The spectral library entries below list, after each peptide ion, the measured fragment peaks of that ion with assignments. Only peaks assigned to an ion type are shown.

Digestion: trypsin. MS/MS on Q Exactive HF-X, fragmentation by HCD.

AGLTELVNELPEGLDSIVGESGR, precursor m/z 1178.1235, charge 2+
215.141 5 internal LT
243.137 7 internal EL
319.177 9 y3
454.234 9 b5-H2O
472.246 10 b5
505.243 21 y5
567.320 10 b6-H2O
585.329 14 b6
604.310 11 y6
666.389 7 b7-H2O
684.399 11 b7
804.432 11 y8
909.474 6 b9-H2O
910.455 10 b9-NH3
919.463 6 y9
927.488 21 b9
1022.548 6 b10-H2O
1040.569 9 b10
1089.563 6 y11
1315.667 100 y13
1428.753 17 y14
1557.794 5 y15
1671.846 21 y16
1770.901 8 y17
Estimated confidence: 0.99

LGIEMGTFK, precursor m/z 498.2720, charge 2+
120.082 10 imm F
129.104 12 y1-H2O
130.088 5 y1-NH3
143.120 22 a2
147.115 10 y1
171.115 27 b2
215.142 8 internal IE-CO
243.137 11 internal IE
276.175 3 y2-H2O
284.201 7 b3
290.121 3 internal MGT
294.185 15 y2
300.160 5 internal GIE
395.235 8 y3
413.215 4 y7²⁺
434.245 4 y4-H2O
452.256 22 y4
583.298 45 y5
694.331 18 y6-H2O
712.342 71 y6
825.427 28 y7
864.437 7 y8-H2O
882.450 100 y8
Estimated confidence: 0.99